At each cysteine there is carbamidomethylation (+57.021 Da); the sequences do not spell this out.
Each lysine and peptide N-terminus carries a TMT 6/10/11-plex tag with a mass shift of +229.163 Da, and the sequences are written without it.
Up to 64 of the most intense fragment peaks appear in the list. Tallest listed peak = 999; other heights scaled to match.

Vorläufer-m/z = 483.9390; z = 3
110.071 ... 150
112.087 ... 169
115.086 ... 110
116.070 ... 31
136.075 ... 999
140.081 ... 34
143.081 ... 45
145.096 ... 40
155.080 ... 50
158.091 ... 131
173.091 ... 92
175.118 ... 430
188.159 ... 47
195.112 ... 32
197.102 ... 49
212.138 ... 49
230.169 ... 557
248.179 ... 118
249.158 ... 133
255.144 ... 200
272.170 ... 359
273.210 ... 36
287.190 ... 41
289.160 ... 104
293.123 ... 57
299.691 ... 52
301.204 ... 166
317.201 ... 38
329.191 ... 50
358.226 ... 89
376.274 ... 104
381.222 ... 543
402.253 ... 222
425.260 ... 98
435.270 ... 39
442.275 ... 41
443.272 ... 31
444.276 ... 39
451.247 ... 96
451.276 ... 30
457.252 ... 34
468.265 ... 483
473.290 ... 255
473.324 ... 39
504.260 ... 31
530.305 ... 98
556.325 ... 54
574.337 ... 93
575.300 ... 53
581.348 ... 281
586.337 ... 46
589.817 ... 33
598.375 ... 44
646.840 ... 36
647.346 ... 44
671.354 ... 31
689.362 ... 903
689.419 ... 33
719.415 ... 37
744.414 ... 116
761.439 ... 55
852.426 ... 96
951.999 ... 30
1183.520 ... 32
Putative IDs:
#1 ATATDYLGRPR, 99%
Mods: only the fixed ones
Molecular formula: C60[13C]4H105N18[15N]O19
Monoisotopic mass: 1448.7939 Da
Matched intensity: 76%
Cleavages seen: 8 of 10
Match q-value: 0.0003
Order not shown by the fragments: L7-R9
Peak assignments: 136.08 [Y immonium], 689.36 [b5], 230.17 [whole tag], 381.22 [y6^2], 468.27 [y4-17], 175.12 [y1], 272.17 [y2], 581.35 [y5-17], 473.29 [b3], 402.25 [b2], 255.14 [y2-17], 112.09 [R-17 immonium], 301.20 [b1], 158.09 [y1-17], 744.41 [y6-17], 852.43 [b6], 574.34 [b4], 173.09 [int. TA], 761.44 [y6], 556.33 [b4-18], 575.30 [y10^2], 299.69 [y5^2], 155.08 [int. TA-18], 598.38 [y5], 145.10 [int. TA-28], 273.21 [a1], 589.82 [b9^2], 671.35 [b5-18]

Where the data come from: Origin (species): Chlamydomonas reinhardtii. Sample details: method: TMT 6-plex, Q Exactive Plus. Peptides were generated by digestion with trypsin. Ions fragmented via HCD.